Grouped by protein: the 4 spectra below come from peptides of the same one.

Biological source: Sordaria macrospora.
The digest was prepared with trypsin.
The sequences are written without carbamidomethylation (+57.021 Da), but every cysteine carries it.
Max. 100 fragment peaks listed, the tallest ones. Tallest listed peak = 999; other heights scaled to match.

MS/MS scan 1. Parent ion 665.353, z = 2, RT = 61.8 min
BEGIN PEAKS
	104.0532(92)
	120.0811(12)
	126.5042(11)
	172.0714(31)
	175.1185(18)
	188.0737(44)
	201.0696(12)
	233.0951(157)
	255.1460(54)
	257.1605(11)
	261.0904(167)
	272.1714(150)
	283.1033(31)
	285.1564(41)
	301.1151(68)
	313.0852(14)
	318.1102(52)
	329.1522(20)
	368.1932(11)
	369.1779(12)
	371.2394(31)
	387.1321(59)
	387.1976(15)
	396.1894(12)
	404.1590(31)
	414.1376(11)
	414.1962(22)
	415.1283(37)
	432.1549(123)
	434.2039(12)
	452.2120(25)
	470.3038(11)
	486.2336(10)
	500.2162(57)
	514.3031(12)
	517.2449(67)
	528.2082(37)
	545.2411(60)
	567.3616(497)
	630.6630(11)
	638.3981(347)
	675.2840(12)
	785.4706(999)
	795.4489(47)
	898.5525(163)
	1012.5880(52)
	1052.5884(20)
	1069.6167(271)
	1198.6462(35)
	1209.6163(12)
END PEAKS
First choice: MEGNIFAPVVPR
Match probability: 99%
Matched peaks: 104.05: M immonium; 120.08: F immonium; 172.07: internal-GN; 175.12: y1; 233.10: a2; 255.15: y2-NH3; 261.09: b2; 272.17: y2; 283.10: internal-EGN-H2O; 285.16: internal-GNI; 301.12: internal-EGN; 318.11: b3; 371.24: y3; 404.16: a4; 414.20: internal-EGNI; 415.13: b4-NH3; 432.15: b4; 470.30: y4; 517.24: a5; 528.21: b5-NH3; 545.24: b5; 567.36: y5; 638.40: y6; 675.28: b6-NH3; 785.47: y7; 898.55: y8; 1012.59: y9; 1052.59: y10-NH3; 1069.62: y10; 1198.65: y11

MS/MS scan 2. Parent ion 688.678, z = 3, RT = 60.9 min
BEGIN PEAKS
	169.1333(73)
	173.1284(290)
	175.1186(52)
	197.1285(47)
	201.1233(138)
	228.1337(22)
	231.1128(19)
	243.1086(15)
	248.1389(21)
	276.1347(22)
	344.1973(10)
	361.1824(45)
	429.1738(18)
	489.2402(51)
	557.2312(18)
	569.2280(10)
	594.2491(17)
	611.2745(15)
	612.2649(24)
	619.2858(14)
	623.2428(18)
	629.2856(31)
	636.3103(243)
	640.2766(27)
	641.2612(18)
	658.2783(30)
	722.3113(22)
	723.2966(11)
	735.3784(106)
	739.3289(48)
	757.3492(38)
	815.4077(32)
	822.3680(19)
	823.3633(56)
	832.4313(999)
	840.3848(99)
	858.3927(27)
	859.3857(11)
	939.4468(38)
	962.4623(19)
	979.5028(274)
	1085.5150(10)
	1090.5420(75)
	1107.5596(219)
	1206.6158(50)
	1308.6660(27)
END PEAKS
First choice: TVADNQQTVQFPVFQGER
Match probability: 99%
Matched peaks: 169.13: internal-PV-CO; 173.13: a2; 175.12: y1; 197.13: internal-PV; 201.12: b2; 228.13: internal-VQ; 243.11: internal-NQ; 248.14: internal-QF-CO; 276.13: internal-QF; 344.20: internal-FPV; 361.18: y3; 429.17: internal-ADNQ; 489.24: y4; 611.27: b6-H2O; 612.26: b6-NH3; 619.29: y5-NH3; 629.29: b6; 636.31: y5; 735.38: y6; 739.33: b7-H2O; 757.35: b7; 815.41: y7-NH3; 832.43: y7; 840.38: b8-H2O; 858.39: b8; 939.45: b9-H2O; 962.46: y8-NH3; 979.50: y8; 1085.52: b10; 1090.54: y9-NH3; 1107.56: y9; 1206.62: y10

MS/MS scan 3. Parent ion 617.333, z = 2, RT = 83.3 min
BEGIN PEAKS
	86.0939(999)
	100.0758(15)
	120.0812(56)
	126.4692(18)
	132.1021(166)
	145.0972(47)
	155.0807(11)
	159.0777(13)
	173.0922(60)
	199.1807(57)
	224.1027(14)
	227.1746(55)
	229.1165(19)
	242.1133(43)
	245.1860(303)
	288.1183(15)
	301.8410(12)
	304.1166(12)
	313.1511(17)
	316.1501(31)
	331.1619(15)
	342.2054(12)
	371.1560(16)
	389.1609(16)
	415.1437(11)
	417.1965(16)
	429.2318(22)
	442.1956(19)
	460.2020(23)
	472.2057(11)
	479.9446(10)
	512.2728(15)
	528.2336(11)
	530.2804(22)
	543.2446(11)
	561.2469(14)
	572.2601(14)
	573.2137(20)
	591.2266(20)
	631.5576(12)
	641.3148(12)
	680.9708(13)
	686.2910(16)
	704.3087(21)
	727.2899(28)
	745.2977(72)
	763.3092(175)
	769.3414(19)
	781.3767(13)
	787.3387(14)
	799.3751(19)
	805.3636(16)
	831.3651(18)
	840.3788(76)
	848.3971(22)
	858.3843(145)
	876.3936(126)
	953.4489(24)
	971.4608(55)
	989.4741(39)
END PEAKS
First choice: ATSAETSDLLLL
Match probability: 99%
Matched peaks: 86.09: L/I immonium; 132.10: y1; 145.10: a2; 155.08: b2-H2O; 159.08: internal-SA; 173.09: b2; 227.17: y2-H2O; 229.12: internal-DL; 242.11: b3-H2O; 245.19: y2; 288.12: internal-SAE; 313.15: b4-H2O; 316.15: internal-SDL; 331.16: b4; 417.20: internal-TSDL; 429.23: internal-SDLL; 442.20: b5-H2O; 460.20: b5; 543.24: b6-H2O; 561.25: b6; 745.30: b8-H2O; 763.31: b8; 848.40: a9; 858.38: b9-H2O; 876.39: b9; 971.46: b10-H2O; 989.47: b10

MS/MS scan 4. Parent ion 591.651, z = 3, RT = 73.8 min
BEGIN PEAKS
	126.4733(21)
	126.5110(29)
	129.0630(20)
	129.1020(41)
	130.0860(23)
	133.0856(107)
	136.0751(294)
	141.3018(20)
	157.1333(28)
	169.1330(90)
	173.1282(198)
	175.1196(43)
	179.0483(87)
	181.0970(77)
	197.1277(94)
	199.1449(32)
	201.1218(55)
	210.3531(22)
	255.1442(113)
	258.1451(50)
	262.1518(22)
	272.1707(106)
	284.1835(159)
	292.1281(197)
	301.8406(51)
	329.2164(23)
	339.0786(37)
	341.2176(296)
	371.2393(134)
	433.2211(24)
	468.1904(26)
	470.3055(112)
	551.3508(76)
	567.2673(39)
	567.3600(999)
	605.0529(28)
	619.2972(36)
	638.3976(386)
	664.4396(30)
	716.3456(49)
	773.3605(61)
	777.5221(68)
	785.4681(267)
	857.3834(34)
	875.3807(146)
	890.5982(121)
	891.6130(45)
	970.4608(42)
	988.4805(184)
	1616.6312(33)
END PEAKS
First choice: SLGVAM(ox)EGNIFAPVVPR
Match probability: 99%
Matched peaks: 169.13: internal-PV-CO; 173.13: a2; 175.12: y1; 197.13: internal-PV; 199.14: internal-VV; 201.12: b2; 255.14: y2-NH3; 258.15: b3; 272.17: y2; 284.18: y5^2; 341.22: internal-LGVA; 371.24: y3; 470.31: y4; 567.36: y5; 638.40: y6; 785.47: y7; 857.38: b9-H2O; 875.38: b9; 970.46: b10-H2O; 988.48: b10

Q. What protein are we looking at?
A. non-chaperonin molecular chaperone ATPase (SMACR_04972, A0A8S8ZGD3).

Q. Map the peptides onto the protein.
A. ATSAETSDLLLL (473-484), SLGVAMEGNIFAPVVPR (490-506), MEGNIFAPVVPR (495-506), TVADNQQTVQFPVFQGER (520-537).

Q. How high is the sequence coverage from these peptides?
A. Residues covered: 47; residues in the protein: 699; coverage: 7%.